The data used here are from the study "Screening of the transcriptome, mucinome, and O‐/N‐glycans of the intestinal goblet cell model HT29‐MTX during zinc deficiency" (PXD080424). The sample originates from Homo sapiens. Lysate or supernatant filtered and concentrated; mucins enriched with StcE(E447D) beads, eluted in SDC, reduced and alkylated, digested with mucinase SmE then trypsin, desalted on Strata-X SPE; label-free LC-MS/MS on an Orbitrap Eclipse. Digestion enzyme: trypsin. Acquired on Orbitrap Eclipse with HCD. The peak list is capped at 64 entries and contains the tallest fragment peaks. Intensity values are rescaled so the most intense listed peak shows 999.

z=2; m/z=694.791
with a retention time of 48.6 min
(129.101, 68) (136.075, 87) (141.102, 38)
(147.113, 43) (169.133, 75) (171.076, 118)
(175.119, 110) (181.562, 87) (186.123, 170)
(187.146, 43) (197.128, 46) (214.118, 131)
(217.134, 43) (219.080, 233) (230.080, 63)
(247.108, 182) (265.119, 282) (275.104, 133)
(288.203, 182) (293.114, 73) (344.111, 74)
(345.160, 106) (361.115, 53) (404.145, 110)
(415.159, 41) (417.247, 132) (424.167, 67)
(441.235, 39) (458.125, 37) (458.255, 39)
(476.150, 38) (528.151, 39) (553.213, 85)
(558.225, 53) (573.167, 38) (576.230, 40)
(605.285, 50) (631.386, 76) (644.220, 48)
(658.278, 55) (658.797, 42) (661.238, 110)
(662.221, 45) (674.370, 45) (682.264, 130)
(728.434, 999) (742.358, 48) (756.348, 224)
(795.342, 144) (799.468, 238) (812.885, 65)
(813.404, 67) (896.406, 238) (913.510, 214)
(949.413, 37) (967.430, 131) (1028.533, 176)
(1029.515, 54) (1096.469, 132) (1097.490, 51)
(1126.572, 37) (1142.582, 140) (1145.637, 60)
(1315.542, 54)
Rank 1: EYEATLEECCAK - 99%
PTMs: none; Formula: C57H89N13O23S2; Calculated monoisotopic mass: 1387.5636 Da; Matched intensity: 23%; Cleavages seen: 7 of 11; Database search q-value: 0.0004; Source protein: Albumin (ALB, P02769); Location: 375-386; Organism: Bos taurus; Measured neutral mass: 1387.567 Da; Order not fixed by the main ion series: E1-Y2, A4-T5, C9-A11
Assigned peaks: y1-H2O (129.101), imm Y (136.075), y1 (147.113), a2 (265.119), b2-H2O (275.104), b2 (293.114), b3-H2O (404.145), y4 (424.167), y5 (553.213), b5-H2O (576.230), y6 (682.264), y7 (795.342), y9-H2O (949.413), y9 (967.430), y10 (1096.469)